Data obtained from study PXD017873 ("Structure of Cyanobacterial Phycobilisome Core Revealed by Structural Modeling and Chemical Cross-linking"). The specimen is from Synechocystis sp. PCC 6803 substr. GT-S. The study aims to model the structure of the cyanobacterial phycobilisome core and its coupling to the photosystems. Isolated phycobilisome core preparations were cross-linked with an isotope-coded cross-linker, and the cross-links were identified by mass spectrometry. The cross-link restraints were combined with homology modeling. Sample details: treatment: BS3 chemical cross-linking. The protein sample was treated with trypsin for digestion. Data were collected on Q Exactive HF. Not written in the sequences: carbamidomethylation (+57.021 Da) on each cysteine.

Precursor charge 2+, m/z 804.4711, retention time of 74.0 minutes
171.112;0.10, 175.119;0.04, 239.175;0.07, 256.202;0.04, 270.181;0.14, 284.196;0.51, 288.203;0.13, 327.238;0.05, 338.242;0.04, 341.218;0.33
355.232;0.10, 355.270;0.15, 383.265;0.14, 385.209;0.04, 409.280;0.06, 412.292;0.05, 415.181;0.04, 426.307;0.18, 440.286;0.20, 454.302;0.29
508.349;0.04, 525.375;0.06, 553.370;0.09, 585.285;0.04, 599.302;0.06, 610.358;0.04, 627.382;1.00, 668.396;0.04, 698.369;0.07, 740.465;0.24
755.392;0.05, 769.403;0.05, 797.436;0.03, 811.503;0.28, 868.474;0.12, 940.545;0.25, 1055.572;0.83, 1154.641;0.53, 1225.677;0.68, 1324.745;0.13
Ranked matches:
  LGIVAVDEAIPLELR - 99%
Elemental formula: C73H126N18O22 | Calculated mass: 1606.9294 Da | Cleavages seen: 11 of 14 | From protein: Phycobilisome 32.1 kDa linker polypeptide, phycocyanin-associated, rod 2 (cpcC2, P73204) | Taxon: Synechocystis sp. | Order taken from the database: L1-G2, P11-E13
Peak labels:
b2 171.112
y1 175.119
a3 256.202
internal-GIV 270.181
b3 284.196
y2 288.203
internal-GIVA 341.218
a4 355.270
b4 383.265
internal-VAVD 385.209
internal-AVDE 415.181
a5 426.307
b5 454.302
a6 525.375
b6 553.370
y5-NH3 610.358
y5 627.382
b7 668.396
y6 740.465
b8 797.436
y7 811.503
b9 868.474
y8 940.545
y9 1055.572
y10 1154.641
y11 1225.677
y12 1324.745